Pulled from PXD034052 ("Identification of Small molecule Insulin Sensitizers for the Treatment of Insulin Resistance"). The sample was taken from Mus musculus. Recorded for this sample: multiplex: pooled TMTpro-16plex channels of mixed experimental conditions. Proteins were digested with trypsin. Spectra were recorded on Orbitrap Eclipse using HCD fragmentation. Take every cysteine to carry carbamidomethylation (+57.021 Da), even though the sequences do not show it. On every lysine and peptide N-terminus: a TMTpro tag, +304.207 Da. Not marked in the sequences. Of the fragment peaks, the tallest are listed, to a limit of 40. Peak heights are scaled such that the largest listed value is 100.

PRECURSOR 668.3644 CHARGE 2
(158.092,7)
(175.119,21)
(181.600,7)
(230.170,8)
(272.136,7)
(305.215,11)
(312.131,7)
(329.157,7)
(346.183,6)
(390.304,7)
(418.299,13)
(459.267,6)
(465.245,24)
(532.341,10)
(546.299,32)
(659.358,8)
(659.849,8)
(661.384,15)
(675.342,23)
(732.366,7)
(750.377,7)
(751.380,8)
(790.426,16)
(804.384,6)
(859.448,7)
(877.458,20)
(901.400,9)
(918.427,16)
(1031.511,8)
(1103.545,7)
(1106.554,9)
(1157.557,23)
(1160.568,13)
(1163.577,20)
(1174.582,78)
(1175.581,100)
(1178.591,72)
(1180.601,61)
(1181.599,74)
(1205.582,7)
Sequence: LNEESLGNR (0.99)
Mods: only the fixed ones
Elemental formula: C49[13C]7H95N15[15N]2O20
Theoretical neutral mass: 1334.7115 Da
Mass error: +2.1 ppm
Backbone bonds with an ion: 7 of 8
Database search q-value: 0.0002
Protein match: Eukaryotic translation initiation factor 4B (Eif4b, Q8BGD9)
Species: Mus musculus
What each peak is: y1-NH3 (158.092); y1 (175.119); y2-NH3 (272.136); cleaved tag (305.215); y3-NH3 (329.157); y3 (346.183); a1 (390.304); b1 (418.299); y4 (459.267); b2 (532.341); y5 (546.299); prec-H2O^2+ (659.358); prec-NH3^2+ (659.849); b3 (661.384); y6 (675.342); b4 (790.426); y7 (804.384); b5-H2O (859.448); b5 (877.458); y8-NH3 (901.400); y8 (918.427)